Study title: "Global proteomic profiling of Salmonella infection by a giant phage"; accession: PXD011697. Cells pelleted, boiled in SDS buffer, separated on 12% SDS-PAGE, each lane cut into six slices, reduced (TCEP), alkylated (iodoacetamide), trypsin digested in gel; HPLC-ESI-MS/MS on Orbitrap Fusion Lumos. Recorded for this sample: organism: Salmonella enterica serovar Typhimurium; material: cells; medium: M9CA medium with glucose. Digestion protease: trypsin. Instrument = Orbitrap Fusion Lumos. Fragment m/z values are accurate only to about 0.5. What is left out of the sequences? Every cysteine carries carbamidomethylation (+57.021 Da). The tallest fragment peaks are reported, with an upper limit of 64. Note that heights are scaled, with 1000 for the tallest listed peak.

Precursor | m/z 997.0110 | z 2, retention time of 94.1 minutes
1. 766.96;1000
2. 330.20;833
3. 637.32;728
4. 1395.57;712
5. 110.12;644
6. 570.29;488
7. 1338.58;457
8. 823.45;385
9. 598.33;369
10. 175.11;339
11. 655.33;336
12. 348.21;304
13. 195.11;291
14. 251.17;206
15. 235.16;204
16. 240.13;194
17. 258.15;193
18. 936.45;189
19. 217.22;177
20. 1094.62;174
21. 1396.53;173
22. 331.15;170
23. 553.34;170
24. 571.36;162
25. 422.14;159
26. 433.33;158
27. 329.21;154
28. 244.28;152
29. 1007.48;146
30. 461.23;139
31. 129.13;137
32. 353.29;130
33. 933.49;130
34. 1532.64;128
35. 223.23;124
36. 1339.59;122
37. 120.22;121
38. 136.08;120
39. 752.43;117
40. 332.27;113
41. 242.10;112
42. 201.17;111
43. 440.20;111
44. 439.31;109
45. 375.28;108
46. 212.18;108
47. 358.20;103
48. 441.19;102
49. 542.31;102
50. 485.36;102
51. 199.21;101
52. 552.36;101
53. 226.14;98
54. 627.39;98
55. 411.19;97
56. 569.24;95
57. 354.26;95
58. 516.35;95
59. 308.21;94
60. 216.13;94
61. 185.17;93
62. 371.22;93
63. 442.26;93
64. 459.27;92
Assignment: FSIIHGPFSALADYVAER (80%); else FSIIHGPFSALGEYVAER (15%)
The evidence is split between these peptides.
Marked peaks, assuming the first:
1. 766.96;1000 y14 2+
2. 330.20;833 b3-H2O
3. 637.32;728 y5
4. 1395.57;712 y13
5. 110.12;644 imm H
6. 570.29;488 a5
7. 1338.58;457 y12
8. 823.45;385 y7
9. 598.33;369 b5
10. 175.11;339 y1
11. 655.33;336 b6
12. 348.21;304 b3
13. 195.11;291 unknown
14. 251.17;206 unknown
15. 235.16;204 b2
16. 240.13;194 unknown
17. 258.15;193 unknown
18. 936.45;189 y8
19. 217.22;177 b2-H2O
20. 1094.62;174 y10
21. 1396.53;173 y13 iso1
22. 331.15;170 unknown
23. 553.34;170 unknown
24. 571.36;162 unknown
25. 422.14;159 unknown
26. 433.33;158 a4
27. 329.21;154 unknown
28. 244.28;152 unknown
29. 1007.48;146 y9
30. 461.23;139 b4
31. 129.13;137 unknown
32. 353.29;130 unknown
33. 933.49;130 unknown
34. 1532.64;128 y14
35. 223.23;124 unknown
36. 1339.59;122 y12 iso1
37. 120.22;121 unknown
38. 136.08;120 imm Y
39. 752.43;117 b7 or y6
40. 332.27;113 unknown
41. 242.10;112 unknown
42. 201.17;111 unknown
43. 440.20;111 unknown
44. 439.31;109 unknown
45. 375.28;108 y3
46. 212.18;108 unknown
47. 358.20;103 y3-NH3
48. 441.19;102 unknown
49. 542.31;102 unknown
50. 485.36;102 unknown
51. 199.21;101 unknown
52. 552.36;101 unknown
53. 226.14;98 unknown
54. 627.39;98 a6
55. 411.19;97 unknown
56. 569.24;95 unknown
57. 354.26;95 unknown
58. 516.35;95 unknown
59. 308.21;94 unknown
60. 216.13;94 unknown
61. 185.17;93 unknown
62. 371.22;93 unknown
63. 442.26;93 unknown
64. 459.27;92 unknown